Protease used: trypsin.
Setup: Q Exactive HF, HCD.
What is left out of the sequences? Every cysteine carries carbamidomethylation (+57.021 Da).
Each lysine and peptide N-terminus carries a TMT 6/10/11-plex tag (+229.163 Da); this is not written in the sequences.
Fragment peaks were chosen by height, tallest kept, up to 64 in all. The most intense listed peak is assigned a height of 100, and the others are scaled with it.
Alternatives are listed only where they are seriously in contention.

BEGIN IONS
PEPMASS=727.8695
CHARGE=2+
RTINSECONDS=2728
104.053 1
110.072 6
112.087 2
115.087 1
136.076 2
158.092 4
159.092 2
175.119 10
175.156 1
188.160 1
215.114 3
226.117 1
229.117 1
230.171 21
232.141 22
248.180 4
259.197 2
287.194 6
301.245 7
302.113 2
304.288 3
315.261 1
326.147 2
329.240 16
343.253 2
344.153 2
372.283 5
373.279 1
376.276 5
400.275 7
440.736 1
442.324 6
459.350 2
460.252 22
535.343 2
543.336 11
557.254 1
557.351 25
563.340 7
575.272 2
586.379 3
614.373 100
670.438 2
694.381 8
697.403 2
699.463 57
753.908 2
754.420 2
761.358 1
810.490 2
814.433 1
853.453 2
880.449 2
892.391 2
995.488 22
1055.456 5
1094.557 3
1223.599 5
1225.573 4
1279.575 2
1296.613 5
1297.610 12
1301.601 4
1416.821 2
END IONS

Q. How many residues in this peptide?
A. It contains 10 residues.

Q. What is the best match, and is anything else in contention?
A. GIYMWDVEGR [99%]

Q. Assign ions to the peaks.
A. imm(M) at 104.053, imm(R-NH3) at 112.087, imm(Y) at 136.076, y1-NH3 at 158.092, imm(W) at 159.092, y1 at 175.119, y2-NH3 at 215.114, tag ion at 230.171, y2 at 232.141, a1 at 259.197, b1 at 287.194, y3-NH3 at 344.153, a2 at 372.283, b2 at 400.275, y4 at 460.252, a3 at 535.343, b3 at 563.340, b4 at 694.381, y6 at 761.358, y7 at 892.391, b6 at 995.488, y8 at 1055.456, b7 at 1094.557, b8 at 1223.599

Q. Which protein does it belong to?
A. Ornithine aminotransferase, mitochondrial (Oat, P04182), residues 67 to 76.

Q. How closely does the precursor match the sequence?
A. The deviation from the calculated m/z of 727.8686 is +1.2 ppm.

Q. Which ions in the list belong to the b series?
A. b1, b2, b3, b4, b6, b7 and b8.

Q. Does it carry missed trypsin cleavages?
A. No missed sites.